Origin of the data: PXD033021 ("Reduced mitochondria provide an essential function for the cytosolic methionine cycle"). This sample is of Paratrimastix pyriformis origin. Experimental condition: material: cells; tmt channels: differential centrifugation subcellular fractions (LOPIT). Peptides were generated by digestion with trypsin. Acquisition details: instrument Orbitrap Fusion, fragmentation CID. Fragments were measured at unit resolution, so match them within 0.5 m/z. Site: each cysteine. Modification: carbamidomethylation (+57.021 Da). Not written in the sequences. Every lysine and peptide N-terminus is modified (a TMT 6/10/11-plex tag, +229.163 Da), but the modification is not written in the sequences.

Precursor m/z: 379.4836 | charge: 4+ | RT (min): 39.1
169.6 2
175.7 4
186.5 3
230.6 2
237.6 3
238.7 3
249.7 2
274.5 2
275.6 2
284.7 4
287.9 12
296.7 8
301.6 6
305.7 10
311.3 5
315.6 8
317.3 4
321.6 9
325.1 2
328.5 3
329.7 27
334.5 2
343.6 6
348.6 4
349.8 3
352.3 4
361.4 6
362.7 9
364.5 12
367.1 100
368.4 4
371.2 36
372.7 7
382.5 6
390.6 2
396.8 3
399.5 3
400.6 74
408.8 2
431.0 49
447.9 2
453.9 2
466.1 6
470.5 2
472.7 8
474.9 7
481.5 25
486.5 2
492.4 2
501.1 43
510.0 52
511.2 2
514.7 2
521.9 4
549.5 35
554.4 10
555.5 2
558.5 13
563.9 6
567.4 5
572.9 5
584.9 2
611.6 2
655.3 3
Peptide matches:
  VAPGTHRPVPVR (confident)
Formula: C65[13C]4H116N21[15N]O16
Mass error: +0.6 ppm
Explained intensity: 49%
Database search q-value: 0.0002
Protein match: S-adenosylmethionine synthase (PAPYR_3833, A0ABQ8UNS9)
Protein's organism: Paratrimastix pyriformis
Neutral mass: 1513.905 Da
Order taken from the database: V1-A2, P8-V9, P10-R12
Fragment assignments:
169.6 2 ?
175.7 4 ?
186.5 3 ?
230.6 2 ?
237.6 3 ?
238.7 3 ?
249.7 2 ?
274.5 2 ?
275.6 2 ?
284.7 4 ?
287.9 12 y7+++
296.7 8 ?
301.6 6 ?
305.7 10 ?
311.3 5 ?
315.6 8 ?
317.3 4 ?
321.6 9 y8+++
325.1 2 ?
328.5 3 ?
329.7 27 ?
334.5 2 ?
343.6 6 ?
348.6 4 ?
349.8 3 ?
352.3 4 ?
361.4 6 ?
362.7 9 y6++
364.5 12 ?
367.1 100 ?
368.4 4 ?
371.2 36 y3+
372.7 7 ?
382.5 6 ?
390.6 2 ?
396.8 3 ?
399.5 3 ?
400.6 74 b2+
408.8 2 ?
431.0 49 y7++
447.9 2 ?
453.9 2 ?
466.1 6 ?
470.5 2 ?
472.7 8 ?
474.9 7 b7++
481.5 25 y8++
486.5 2 ?
492.4 2 ?
501.1 43 ?
510.0 52 y9++
511.2 2 ?
514.7 2 ?
521.9 4 ?
549.5 35 y5-H2O+
554.4 10 b4+
555.5 2 b4+ isotope
558.5 13 y10++
563.9 6 ?
567.4 5 y5+
572.9 5 ?
584.9 2 ?
611.6 2 ?
655.3 3 ?